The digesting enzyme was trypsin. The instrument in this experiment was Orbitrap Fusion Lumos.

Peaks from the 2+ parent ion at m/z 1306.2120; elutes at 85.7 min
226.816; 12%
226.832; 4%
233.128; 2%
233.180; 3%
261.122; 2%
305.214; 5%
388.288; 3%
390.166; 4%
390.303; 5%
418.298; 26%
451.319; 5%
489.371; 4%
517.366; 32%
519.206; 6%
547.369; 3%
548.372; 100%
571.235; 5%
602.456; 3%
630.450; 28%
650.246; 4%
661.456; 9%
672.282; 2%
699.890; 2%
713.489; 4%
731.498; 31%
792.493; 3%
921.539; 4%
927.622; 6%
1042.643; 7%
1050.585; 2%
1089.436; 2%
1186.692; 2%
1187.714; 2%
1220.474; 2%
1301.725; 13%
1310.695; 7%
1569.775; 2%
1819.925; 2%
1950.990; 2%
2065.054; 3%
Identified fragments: 451.319 (y1), 548.372 (y2), 661.456 (y3), 792.493 (y4), 921.539 (y5), 1050.585 (y6), 1310.695 (y8), 1569.775 (y11), 418.298 (b1), 517.366 (b2), 630.450 (b3), 731.498 (b4), 927.622 (b6), 1042.643 (b7), 1186.692 (b9), 1301.725 (b10), 1819.925 (b14), 713.489 (b4-H2O), 390.303 (a1), 489.371 (a2), 602.456 (a3), 233.128 (internal PY-CO), 261.122 (internal PY), 390.166 (internal PYE), 519.206 (internal PYEE), 571.235 (internal PVDGSD), 650.246 (internal PYEEM), 305.214 (tag ion)
Sequences that fit:
1) (+304.21)-LVITPVDGSDPYEEMIPK(+304.21): high
Elemental formula: C106[13C]14H193N21[15N]4O36S
Error: -0.7 ppm
Backbone bonds with an ion: 14 of 17
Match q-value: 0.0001